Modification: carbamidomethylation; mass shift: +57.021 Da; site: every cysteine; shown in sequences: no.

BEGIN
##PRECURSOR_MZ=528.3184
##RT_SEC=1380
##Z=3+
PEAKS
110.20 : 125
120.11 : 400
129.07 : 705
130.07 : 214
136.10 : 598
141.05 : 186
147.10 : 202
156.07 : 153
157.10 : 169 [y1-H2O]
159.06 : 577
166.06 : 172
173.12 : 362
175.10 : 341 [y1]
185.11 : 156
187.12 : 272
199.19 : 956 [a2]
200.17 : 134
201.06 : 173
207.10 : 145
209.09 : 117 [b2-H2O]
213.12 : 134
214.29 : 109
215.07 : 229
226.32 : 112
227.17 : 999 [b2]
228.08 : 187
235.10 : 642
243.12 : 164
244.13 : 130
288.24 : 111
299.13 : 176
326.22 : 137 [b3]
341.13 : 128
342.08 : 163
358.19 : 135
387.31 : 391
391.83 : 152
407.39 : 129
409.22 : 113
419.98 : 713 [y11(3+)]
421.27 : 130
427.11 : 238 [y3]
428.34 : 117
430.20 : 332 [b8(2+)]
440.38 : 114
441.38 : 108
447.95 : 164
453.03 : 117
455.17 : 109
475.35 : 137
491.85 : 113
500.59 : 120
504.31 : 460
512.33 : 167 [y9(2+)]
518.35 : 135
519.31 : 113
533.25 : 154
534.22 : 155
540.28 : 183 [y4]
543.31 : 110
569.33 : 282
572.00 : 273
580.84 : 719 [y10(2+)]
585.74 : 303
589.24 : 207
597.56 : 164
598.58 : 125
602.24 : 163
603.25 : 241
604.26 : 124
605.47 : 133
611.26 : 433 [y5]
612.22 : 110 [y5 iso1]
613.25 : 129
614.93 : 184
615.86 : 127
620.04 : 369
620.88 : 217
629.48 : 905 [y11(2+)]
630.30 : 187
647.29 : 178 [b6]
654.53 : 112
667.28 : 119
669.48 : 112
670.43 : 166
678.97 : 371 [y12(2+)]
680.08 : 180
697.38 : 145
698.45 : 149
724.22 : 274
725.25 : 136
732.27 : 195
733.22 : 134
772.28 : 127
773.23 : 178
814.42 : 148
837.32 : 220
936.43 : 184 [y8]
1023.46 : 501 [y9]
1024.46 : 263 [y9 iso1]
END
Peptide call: ILVPHSVLLALHDR
P(correct): 0.99
Molecular formula: C73H123N21O18 | Monoisotopic mass: 1581.9355 Da | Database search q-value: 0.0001 | Species: Drosophila melanogaster

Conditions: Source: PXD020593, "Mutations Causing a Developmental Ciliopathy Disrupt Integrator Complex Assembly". Species in the dataset: Drosophila melanogaster and Homo sapiens. The proteins underwent trypsin digestion. Mass spectrometer: Orbitrap Fusion. Fragments were measured at unit resolution, so match them within 0.5 m/z.